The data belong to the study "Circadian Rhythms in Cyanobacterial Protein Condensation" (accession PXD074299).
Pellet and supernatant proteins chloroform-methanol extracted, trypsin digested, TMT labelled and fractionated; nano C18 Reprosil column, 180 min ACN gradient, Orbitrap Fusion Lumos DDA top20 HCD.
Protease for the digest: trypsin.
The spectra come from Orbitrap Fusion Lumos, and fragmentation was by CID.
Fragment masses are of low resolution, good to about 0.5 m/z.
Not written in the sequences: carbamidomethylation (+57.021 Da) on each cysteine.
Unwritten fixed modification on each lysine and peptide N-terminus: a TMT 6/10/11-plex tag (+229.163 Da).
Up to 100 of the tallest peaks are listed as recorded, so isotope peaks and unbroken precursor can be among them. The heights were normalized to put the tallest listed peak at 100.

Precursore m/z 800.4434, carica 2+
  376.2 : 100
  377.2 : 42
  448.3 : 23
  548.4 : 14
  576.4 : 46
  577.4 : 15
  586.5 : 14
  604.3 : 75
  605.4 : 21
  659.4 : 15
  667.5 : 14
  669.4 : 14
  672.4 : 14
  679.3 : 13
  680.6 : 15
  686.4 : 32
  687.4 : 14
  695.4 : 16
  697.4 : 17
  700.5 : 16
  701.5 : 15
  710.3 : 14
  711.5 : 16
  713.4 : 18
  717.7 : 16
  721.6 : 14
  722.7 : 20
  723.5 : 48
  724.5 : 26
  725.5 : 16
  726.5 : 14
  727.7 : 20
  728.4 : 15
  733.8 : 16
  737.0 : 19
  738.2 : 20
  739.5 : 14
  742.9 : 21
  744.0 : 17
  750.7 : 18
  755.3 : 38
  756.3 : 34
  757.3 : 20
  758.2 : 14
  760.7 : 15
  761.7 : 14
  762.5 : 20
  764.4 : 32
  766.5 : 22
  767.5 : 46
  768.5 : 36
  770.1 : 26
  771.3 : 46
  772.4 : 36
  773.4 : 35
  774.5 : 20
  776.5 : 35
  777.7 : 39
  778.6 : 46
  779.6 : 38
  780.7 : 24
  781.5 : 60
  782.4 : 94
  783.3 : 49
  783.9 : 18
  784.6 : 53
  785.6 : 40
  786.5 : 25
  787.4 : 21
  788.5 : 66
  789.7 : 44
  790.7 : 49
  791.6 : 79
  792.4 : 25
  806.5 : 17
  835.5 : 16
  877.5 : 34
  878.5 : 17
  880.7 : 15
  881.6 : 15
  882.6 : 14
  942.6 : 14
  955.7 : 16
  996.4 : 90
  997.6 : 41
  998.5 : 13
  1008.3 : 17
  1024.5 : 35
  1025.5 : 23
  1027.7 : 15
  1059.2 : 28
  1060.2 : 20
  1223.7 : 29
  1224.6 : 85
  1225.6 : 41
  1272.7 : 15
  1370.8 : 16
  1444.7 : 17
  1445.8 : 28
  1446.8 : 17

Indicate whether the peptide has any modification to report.
Nope.

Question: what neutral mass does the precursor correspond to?
1598.872 Da, found by subtracting 1.00728 from the m/z and multiplying the difference by 2.

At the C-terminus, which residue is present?
Lysine, K.

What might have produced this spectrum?
FAQFASDLDK
Conf.: confident

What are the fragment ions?
376.2 [y1], 604.3 [y3], 806.5 [y5], 877.5 [y6], 1024.5 [y7], 1223.7 [y9], 448.3 [b2], 576.4 [b3], 723.5 [b4], 881.6 [b6], 996.4 [b7], 1224.6 [b9], 548.4 [a3], 695.4 [a4], 791.6 [parent-H2O++], 577.4 [b3 isotope], 605.4 [y3 isotope], 724.5 [b4 isotope], 878.5 [y6 isotope], 997.6 [b7 isotope], 1025.5 [y7 isotope], 1225.6 [b9 isotope]